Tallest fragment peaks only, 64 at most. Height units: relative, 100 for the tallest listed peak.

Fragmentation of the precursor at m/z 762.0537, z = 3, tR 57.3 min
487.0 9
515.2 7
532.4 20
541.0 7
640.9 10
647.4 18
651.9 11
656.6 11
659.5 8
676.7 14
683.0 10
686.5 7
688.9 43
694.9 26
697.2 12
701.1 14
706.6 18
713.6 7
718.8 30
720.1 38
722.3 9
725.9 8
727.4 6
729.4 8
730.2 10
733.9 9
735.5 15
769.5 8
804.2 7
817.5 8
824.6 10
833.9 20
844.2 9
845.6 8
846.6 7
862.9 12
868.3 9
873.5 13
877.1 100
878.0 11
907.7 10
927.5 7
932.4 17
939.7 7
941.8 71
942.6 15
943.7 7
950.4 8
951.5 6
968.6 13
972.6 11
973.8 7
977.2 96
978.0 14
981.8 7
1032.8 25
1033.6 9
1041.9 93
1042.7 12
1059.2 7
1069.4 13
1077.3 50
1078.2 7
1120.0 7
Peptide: MAEAESQVSHLEVILDQKEK
Conf.: 99%
Mods: none | Molecular formula: C97H162N26O35S | Monoisotopic mass: 2283.1417 Da | Mass error: -1.0 ppm | Matched intensity: 60% | Bond coverage: 12 of 19 | Order taken from the database: E5-S6, H10-E12, Q17-K20
Fragment matches:
- 532.4: y(4)
- 647.4: y(5)
- 873.5: y(7)
- 972.6: y(8)
- 487.0: y(8)++
- 676.7: y(11)++
- 720.1: y(12)++
- 769.5: y(13)++
- 833.9: y(14)++
- 941.8: y(16)++
- 977.2: y(17)++
- 651.9: y(17)+++
- 1041.9: y(18)++
- 694.9: y(18)+++
- 1077.3: y(19)++
- 718.8: y(19)+++
- 706.6: b(13)++
- 729.4: b(7)-H2O
- 730.2: b(7)-NH3
- 877.1: y(15)++ or b(16)++
- 973.8: y(8) isotope

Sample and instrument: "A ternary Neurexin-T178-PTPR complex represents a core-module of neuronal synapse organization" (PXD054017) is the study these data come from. The study covers Mus musculus and Rattus norvegicus. Conditions of this sample: material: brain membrane fraction; treatment: affinity purification with anti-NRX1A; method: Orbitrap Elite, CID top10. Enzyme used for proteolysis: trypsin. Fragmentation = CID. The fragment scans are low resolution (about ±0.5 m/z).